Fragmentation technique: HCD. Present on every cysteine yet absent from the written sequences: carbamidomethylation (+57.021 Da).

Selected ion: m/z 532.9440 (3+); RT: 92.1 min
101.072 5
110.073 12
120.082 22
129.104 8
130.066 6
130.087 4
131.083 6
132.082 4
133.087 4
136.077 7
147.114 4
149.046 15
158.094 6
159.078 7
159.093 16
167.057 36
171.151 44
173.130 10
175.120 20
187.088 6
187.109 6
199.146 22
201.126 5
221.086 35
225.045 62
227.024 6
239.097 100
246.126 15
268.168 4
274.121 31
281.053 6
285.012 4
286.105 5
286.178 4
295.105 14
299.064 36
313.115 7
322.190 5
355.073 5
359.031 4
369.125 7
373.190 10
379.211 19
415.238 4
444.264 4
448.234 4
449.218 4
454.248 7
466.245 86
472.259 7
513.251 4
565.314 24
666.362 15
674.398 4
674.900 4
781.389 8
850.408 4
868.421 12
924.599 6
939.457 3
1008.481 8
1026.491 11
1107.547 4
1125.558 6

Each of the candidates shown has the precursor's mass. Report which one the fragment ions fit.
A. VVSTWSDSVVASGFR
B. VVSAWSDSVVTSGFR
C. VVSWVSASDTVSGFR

C (VVSWVSASDTVSGFR).

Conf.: near certain, 99%
What each peak is: 466.25 [y4], 171.15 [a2], 274.12 [int. SW], 565.31 [y5], 199.15 [b2], 120.08 [F immonium], 175.12 [y1], 379.21 [y3], 159.09 [W immonium], 246.13 [int. SW-CO], 666.36 [y6], 868.42 [y8], 1026.49 [y10], 173.13 [int. TV-CO], 373.19 [int. VSW], 1008.48 [y10-H2O], 781.39 [y7], 159.08 [int. SA], 472.26 [b4], 454.25 [b4-H2O], 187.11 [int. VS], 131.08 [int. SA-CO], 1125.56 [y11], 158.09 [y1-NH3], 201.13 [int. TV], 322.19 [y2], 1107.55 [y11-H2O], 449.22 [y4-NH3], 850.41 [y8-H2O], 286.18 [b3], 444.26 [a4], 448.23 [y4-H2O], 268.17 [b3-H2O], 939.46 [y9]